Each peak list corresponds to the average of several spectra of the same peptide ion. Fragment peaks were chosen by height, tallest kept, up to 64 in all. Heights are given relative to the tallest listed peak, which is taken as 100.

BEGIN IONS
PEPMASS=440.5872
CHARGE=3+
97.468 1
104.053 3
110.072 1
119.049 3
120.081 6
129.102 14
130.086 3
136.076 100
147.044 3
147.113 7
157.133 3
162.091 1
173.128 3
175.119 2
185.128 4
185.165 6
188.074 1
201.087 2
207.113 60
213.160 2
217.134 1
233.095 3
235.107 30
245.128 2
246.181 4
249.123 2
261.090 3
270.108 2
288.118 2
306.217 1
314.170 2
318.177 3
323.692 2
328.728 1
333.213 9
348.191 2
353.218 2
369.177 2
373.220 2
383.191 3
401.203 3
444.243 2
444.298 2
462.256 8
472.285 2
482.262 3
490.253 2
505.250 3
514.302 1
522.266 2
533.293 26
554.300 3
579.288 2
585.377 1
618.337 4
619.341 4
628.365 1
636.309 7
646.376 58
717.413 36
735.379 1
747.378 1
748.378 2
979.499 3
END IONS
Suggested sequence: VIKPFVGGGFGNK
Confidence: 0.90
Runners-up: none
Intensity explained: 13%
Bond coverage: 8 of 12
From protein: Putative xanthine dehydrogenase molybdenum-binding subunit XdhA (xdhA, Q46799)
Residues: 228-240
Species: Escherichia coli
Order taken from the database: V1-I2, P4-F5, G9-F10, G11-N12
Assigned peaks: imm. F (120.081), y1-H2O (129.102), y1-NH3 (130.086), y1 (147.113), a2 (185.165), b2 (213.160), y3 (318.177), y10++ (490.253), y5 (522.266), y11++ (554.300), y6 (579.288), b5 (585.377), y7 (636.309), y8 (735.379), y10 (979.499)

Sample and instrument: Origin (species): Escherichia coli. Fragmentation | HCD.